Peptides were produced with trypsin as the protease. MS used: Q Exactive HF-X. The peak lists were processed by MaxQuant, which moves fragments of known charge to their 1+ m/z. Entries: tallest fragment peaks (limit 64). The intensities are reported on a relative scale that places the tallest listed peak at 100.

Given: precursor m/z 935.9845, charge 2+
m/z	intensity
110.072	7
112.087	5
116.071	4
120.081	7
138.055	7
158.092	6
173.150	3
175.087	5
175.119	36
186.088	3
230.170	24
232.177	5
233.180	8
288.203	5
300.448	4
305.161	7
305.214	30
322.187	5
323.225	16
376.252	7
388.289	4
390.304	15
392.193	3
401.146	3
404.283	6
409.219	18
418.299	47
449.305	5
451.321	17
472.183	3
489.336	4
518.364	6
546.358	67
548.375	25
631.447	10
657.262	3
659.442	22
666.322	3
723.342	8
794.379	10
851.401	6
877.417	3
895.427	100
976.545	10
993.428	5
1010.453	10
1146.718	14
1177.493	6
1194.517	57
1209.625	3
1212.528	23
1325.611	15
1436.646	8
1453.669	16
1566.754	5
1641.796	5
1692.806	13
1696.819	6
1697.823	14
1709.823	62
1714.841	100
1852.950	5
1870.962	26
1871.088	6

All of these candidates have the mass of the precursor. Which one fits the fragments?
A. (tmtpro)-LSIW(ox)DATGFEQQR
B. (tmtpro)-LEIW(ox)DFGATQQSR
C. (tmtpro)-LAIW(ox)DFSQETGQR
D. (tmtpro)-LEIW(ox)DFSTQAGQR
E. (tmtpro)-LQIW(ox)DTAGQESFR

E; (tmtpro)-LQIW(ox)DTAGQESFR. Match counts for b and y ions: 4 for A, 4 for B, 5 for C, 4 for D and 15 for E.

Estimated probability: 90%
Peak identities:
* 112.087 = imm R-NH3
* 120.081 = imm F
* 158.092 = y1-NH3
* 175.119 = y1
* 186.088 = int. GQ
* 305.161 = y2-NH3
* 305.214 = intact tag
* 322.187 = y2
* 390.304 = a1
* 392.193 = y3-NH3
* 409.219 = y3
* 418.299 = b1
* 518.364 = a2
* 546.358 = b2
* 631.447 = a3
* 659.442 = b3
* 666.322 = y5
* 723.342 = y6
* 794.379 = y7
* 877.417 = y8-H2O
* 895.427 = y8
* 976.545 = b5
* 993.428 = y9-NH3
* 1010.453 = y9
* 1194.517 = y10-H2O
* 1212.528 = y10
* 1325.611 = y11
* 1436.646 = y12-NH3
* 1453.669 = y12
* 1870.962 = p